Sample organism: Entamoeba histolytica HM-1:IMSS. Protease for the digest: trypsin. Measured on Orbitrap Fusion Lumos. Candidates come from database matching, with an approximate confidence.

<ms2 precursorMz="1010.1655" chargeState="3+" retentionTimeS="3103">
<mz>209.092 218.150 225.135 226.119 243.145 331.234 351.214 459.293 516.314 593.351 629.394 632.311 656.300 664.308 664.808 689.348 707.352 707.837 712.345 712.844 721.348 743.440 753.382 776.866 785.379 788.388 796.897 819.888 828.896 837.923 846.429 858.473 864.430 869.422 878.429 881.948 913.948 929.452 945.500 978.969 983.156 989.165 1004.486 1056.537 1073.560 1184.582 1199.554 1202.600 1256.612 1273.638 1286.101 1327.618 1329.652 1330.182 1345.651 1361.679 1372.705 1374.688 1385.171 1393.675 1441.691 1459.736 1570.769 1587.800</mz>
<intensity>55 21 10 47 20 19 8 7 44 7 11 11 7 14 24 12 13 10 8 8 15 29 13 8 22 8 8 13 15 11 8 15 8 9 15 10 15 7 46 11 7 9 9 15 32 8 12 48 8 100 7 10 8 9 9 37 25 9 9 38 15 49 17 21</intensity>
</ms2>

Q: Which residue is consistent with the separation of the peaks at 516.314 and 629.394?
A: A difference of 113.080 is observed; it matches leucine or isoleucine (L/I), residue mass 113.084.

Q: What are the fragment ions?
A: 1273.638 y12 | 1459.736 y14 | 1202.600 y11 | 226.119 b2-NH3 | 945.500 y9 | 516.314 y5 | 1393.675 y25^2 | 1361.679 y25-CH4SO^2 | 1073.560 y10 | 743.440 y7 | 1372.705 y13 | 664.808 b11^2 | 785.379 b13^2 | 1587.800 y15 | 218.150 y2 | 243.145 b2 | 331.234 y3 | 1570.769 y15-NH3 | 721.348 b12^2 | 878.429 b15^2 | 913.948 b16^2 | 858.473 y8 | 1056.537 y10-NH3 | 828.896 b14^2 | 1441.691 b12 | 819.888 b14-H2O^2 | 629.394 y6 | 225.135 b2-H2O | 869.422 b15-H2O^2 | 1385.171 y25-NH3^2 | 1004.486 precursor-NH3^3 | 712.844 b12-H2O^2 M+1 | 1256.612 y12-NH3 | 1184.582 y11-H2O | 351.214 internal PPR | 712.345 b12-H2O^2 | 776.866 b13-NH3^2 | 929.452 y25^3 | 459.293 y4 | 656.300 b11-NH3^2 | 593.351 b5

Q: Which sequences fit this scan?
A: {"NKPPRPEM(ox)QM(ox)SIQSVAEQSDNIGQIAK": "99%"}